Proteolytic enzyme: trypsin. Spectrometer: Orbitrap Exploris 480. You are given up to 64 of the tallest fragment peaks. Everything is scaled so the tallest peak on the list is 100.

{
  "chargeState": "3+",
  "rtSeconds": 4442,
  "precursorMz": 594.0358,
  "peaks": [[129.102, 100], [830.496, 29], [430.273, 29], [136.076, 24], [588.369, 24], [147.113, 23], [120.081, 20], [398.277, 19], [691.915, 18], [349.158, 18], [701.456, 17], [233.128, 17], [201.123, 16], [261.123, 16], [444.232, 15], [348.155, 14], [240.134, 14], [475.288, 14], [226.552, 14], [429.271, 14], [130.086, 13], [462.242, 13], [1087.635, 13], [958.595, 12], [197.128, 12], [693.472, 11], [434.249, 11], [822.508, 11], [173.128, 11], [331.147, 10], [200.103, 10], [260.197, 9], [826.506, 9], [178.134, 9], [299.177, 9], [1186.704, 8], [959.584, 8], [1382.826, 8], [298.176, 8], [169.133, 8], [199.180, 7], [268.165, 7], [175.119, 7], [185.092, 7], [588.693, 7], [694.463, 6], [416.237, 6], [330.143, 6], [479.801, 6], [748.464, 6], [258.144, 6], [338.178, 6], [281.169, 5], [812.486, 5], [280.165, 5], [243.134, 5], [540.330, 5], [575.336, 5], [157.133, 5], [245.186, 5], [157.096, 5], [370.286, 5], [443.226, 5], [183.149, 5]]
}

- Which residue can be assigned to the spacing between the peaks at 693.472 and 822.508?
  The distance between the peaks is 129.036, which fits the residue mass of glutamate (E), 129.043.

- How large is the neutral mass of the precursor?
  First m/z − 1.00728, then × 3: 1779.086 Da.

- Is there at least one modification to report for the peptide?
  Negative.

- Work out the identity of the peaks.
  y1-H2O: 129.102
y1-NH3: 130.086
y1: 147.113
y2: 260.197
b3-NH3: 268.165
b4: 398.277
y4: 475.288
y8²⁺: 479.801
b10²⁺: 540.330
y5: 588.369
y12²⁺: 691.915
b7: 693.472
y6: 701.456
y13²⁺: 748.464
y7-H2O: 812.486
b8: 822.508
y15²⁺: 826.506
y7: 830.496
y8: 958.595
y9: 1087.635
y10: 1186.704
y12: 1382.826

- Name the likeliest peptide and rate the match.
  KGVLPVVEKEILSQIK (confidence 99%)

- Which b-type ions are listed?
  b4, b7, b8 and b10.

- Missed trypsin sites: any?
  Missed after K1 and K9; count 2.

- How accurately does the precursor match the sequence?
  The m/z should be 594.0363 in theory, so the error is -0.8 ppm.